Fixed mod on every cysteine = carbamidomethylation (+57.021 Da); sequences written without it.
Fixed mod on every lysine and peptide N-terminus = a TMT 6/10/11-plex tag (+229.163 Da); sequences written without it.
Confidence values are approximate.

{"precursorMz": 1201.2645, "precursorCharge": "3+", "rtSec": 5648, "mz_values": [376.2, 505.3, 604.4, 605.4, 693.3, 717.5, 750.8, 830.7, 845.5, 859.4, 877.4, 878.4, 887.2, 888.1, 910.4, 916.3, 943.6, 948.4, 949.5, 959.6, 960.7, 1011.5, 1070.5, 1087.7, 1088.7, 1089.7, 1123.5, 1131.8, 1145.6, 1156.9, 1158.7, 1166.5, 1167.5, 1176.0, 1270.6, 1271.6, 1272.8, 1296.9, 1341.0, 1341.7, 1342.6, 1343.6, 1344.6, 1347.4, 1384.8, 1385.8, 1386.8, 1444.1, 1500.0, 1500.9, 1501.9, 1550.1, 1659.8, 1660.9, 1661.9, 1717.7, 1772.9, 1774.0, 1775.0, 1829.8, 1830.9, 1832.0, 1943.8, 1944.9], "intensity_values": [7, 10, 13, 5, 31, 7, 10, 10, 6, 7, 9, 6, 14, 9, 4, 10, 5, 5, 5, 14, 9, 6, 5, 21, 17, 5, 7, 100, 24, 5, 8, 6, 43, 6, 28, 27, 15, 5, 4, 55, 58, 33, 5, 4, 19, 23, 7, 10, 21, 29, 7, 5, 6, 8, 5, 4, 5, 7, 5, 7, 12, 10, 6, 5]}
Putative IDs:
1. FM(ox)NSGQTCVAPDYILCDPSIQNQIVEK - 99%
Modifications: oxidation on M2; Calculated mass: 3600.7668 Da; Precursor mass error: +1.3 ppm; Explained intensity: 47%; Backbone bonds with an ion: 16 of 26; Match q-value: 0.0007; Taxon: Homo sapiens; Observed mass: 3600.772 Da; Residues whose order the peaks leave open: F1-Q6, C8-V9, P11-Y13, P18-I20
Marked peaks:
376.2	y1 +K
505.3	y2 +E
604.4	y3 +V
717.5	y4 +I
845.5	y5 +Q
959.6	y6 +N
1087.7	y7 +Q
1384.8	y10 +PSI
693.3	y10 2+
750.8	y11 2+ +D
1659.8	y12 +C
830.7	y12 2+
1772.9	y13 +L
887.2	y13 2+
943.6	y14 2+ +I
910.4	b6
1011.5	b7 +T
1270.6	b9 +CV
1341.7	b10 +A
1829.8	b14
1500.0	y11 or b24 2+
605.4	y3 isotope
960.7	y6 isotope
1088.7	y7 isotope
1271.6	b9 isotope
1342.6	b10 isotope

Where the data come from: The material is from Homo sapiens. Experimental condition: material: bronchoalveolar lavage fluid supernatant; mixed groups: active TB pretreatment and end of treatment in one TMT set; extract: albumin and IgG depleted, C18 StageTip fractionated peptides; fraction: fraction 5. Digestion was done with trypsin. Fragmentation: CID; instrument: Orbitrap Fusion Lumos. Expect fragment mass errors of up to 0.5 m/z.